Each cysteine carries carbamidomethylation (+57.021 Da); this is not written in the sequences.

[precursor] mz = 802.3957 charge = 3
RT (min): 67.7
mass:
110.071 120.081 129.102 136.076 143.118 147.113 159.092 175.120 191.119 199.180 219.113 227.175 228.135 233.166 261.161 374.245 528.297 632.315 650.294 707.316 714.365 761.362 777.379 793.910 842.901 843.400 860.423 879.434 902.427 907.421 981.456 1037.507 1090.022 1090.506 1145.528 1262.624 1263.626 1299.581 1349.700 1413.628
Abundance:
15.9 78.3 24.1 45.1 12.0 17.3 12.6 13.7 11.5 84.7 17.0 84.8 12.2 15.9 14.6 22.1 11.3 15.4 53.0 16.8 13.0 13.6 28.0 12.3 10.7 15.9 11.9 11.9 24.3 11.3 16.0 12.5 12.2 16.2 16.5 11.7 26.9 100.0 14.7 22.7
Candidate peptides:
  ILFAFESALNPGNEGMGEHLMK (prob. 99%)
PTMs: none
Formula: C107H165N27O32S2
Precursor mass error: +4.0 ppm
Backbone bonds with an ion: 11 of 21
Stretches of unproven order: A4-F5, S7-L9, P11-G12, N13-E14, G15-M16, G17-E18, H19-M21
Matched peaks: y1 (147.11), y4 (528.30), y6 (714.37), y8 (902.43), y10 (1145.53), y12 (1299.58), y12++ (650.29), y13 (1413.63), y13++ (707.32), y16++ (842.90), y17++ (907.42), y20++ (1090.02), b2 (227.18), b3 (374.25), y1-H2O (129.10), a2 (199.18), internal-FA-CO (191.12), internal-FA (219.11), internal-LN (228.14), internal-LF-CO (233.17), internal-LF (261.16), H immonium (110.07), F immonium (120.08), y16++ iso1 (843.40)

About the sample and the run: Organism(s): Scophthalmus maximus. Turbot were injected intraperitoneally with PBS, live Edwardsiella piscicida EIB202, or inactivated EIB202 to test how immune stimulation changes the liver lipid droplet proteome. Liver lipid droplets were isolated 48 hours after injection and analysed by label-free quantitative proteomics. Digestion protease: trypsin. Note that the data were acquired on Q Exactive HF with HCD fragmentation.